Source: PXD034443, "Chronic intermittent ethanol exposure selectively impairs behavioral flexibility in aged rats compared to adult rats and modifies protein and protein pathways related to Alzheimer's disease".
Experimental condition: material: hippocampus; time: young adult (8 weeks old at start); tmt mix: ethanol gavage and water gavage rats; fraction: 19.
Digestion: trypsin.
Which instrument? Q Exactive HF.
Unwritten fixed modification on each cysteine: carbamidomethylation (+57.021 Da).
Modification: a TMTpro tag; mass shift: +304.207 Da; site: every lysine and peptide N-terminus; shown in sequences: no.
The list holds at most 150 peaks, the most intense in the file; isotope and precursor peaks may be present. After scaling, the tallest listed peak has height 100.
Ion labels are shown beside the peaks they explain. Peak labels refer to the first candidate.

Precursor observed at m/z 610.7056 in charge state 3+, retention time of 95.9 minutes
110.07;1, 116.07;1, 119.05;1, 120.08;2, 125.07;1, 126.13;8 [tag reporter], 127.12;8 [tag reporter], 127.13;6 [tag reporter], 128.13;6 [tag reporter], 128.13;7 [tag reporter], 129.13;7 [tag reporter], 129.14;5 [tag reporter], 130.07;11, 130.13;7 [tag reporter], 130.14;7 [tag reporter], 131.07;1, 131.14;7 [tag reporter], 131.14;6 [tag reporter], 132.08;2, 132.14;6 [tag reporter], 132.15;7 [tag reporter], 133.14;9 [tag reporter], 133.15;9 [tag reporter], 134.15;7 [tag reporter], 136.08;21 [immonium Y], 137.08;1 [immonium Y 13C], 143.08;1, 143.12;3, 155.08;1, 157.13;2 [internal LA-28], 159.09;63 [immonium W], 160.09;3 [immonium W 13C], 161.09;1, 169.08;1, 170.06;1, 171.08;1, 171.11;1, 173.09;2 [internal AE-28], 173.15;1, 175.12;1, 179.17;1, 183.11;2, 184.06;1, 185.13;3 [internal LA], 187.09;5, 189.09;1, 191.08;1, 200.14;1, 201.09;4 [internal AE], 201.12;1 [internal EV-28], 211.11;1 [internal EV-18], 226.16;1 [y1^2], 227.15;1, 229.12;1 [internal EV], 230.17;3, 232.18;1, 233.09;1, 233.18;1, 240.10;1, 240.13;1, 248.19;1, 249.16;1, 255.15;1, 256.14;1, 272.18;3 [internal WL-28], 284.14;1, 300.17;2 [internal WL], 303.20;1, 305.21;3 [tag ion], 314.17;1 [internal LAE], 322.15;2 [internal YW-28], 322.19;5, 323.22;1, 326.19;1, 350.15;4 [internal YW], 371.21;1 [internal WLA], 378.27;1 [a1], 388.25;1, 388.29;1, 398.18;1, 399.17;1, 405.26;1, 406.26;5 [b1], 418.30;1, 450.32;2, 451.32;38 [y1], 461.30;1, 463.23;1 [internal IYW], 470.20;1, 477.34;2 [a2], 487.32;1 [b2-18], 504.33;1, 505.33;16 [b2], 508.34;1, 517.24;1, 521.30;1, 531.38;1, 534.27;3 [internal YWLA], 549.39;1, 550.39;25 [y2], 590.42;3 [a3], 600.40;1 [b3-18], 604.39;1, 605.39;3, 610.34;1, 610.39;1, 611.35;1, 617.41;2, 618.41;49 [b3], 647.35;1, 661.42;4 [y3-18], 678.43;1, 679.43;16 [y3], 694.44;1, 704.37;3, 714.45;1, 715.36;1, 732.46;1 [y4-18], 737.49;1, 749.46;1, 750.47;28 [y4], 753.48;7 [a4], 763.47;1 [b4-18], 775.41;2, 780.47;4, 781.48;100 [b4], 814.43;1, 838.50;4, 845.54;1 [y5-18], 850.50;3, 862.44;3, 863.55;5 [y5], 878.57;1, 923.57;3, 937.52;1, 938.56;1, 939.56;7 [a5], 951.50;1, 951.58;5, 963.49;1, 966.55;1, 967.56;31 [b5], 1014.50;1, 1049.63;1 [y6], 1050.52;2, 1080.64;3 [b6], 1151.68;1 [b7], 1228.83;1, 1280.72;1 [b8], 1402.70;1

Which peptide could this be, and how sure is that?
TVIYWLAEVK 99%

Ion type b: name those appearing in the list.
b1, b2, b3, b4, b5, b6, b7 and b8.

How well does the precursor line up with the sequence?
Against the calculated m/z of 610.7055, the error is +0.1 ppm.